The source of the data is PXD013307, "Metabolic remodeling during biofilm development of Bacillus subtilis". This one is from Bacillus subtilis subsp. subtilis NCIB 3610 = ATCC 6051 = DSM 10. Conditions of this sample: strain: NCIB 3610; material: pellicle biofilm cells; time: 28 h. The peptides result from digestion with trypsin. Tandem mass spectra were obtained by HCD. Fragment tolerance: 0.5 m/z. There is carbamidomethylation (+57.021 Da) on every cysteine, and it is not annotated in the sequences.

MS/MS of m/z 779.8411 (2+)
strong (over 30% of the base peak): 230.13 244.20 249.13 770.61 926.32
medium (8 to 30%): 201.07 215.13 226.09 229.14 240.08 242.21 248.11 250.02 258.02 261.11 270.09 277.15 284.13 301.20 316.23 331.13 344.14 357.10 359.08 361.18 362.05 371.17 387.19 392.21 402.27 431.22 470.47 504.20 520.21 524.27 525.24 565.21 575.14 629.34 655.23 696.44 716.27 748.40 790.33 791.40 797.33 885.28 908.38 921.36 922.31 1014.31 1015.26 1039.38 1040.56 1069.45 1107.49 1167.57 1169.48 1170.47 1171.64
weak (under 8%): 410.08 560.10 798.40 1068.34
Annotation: 248.11 y2 +TK | 361.18 y3 +L | 524.27 y4 +Y | 655.23 y5 +M | 885.28 y7 +DD | 1014.31 y8 +E | 230.13 b3 +SAA | 359.08 b4 +E | 344.14 y3-NH3 | 331.13 a4 | 525.24 y4 M+1 | 1015.26 y8 M+1
Call: SAAEWEDDMYLTK
Conf.: 0.99
Competing matches: nothing close
Modifications: none | Monoisotopic mass: 1557.6657 Da | Precursor mass error: +1.2 ppm | Intensity explained: 20% | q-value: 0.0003 | Species: Bacillus subtilis | Stretches of unproven order: S1-A3, T12-K13